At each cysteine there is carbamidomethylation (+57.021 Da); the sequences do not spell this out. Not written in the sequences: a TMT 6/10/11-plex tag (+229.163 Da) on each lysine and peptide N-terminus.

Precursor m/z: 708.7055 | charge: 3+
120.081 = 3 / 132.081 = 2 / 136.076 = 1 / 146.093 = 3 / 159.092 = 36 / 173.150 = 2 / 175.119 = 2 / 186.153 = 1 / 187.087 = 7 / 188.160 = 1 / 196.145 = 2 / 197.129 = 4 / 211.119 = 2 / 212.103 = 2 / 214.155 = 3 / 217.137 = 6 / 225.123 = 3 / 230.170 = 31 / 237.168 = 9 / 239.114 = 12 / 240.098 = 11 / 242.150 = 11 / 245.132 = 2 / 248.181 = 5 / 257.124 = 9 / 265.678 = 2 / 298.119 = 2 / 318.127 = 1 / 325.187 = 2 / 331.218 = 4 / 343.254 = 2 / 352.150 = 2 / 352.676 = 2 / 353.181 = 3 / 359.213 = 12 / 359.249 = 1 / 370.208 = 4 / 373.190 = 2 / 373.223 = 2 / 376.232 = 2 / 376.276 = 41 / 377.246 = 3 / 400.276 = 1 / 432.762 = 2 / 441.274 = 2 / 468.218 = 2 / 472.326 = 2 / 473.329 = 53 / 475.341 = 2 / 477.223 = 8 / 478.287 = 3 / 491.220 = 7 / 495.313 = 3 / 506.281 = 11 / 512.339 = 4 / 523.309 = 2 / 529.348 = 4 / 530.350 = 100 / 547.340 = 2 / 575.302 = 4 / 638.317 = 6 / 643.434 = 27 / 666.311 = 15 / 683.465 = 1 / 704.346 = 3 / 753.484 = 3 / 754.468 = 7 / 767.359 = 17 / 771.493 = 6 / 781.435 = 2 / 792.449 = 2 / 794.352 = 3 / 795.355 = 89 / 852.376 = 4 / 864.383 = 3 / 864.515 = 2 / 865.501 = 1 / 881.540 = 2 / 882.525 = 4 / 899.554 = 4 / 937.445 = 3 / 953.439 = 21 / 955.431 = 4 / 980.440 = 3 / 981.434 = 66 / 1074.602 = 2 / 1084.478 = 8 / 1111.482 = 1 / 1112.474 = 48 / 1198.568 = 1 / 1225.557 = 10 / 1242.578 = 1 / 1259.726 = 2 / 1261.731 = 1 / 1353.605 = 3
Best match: EFCEWMIQQIGPK
Match probability: 0.99
Elemental formula: C91[13C]8H152N20[15N]2O25S2 | Calculated monoisotopic mass: 2123.0949 Da | Intensity explained: 80% | Bond coverage: 12 of 12 | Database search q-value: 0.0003 | From protein: HLA class II histocompatibility antigen, DM alpha chain (HLA-DMA, P28067) | Position in protein: 103-115 | Precursor neutral mass: 2123.095 Da
Peaks accounted for: 120.081: imm F, 159.092: imm W, 214.155: int IQ-CO, 217.137: int MI-CO, 230.170: cleaved tag, 237.168: y(2)²⁺, 242.150: int IQ, 245.132: int MI, 257.124: int QQ, 265.678: y(3)²⁺, 318.127: int WM, 331.218: a(1), 359.213: b(1), 359.249: y(1)-NH3, 370.208: int IQQ, 373.190: int MIQ, 376.276: y(1), 473.329: y(2), 478.287: a(2), 506.281: b(2), 512.339: y(3)-H2O, 530.350: y(3), 638.317: a(3), 643.434: y(4), 666.311: b(3), 754.468: y(5)-NH3, 767.359: a(4), 771.493: y(5), 795.355: b(4), 882.525: y(6)-NH3, 899.554: y(6), 953.439: a(5), 981.434: b(5), 1084.478: a(6), 1112.474: b(6), 1225.557: b(7), 1353.605: b(8)

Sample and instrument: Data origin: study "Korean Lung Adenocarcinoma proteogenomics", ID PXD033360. Source organism: Homo sapiens. Sample details: material: lung tissue; clinical group: never-smoker lung adenocarcinoma without EGFR or ALK alteration; extract: tryptic peptides, high-pH reversed-phase fraction, global proteome; fraction: 8. Peptides were produced with trypsin as the protease. Instrument: Q Exactive; fragmentation: HCD.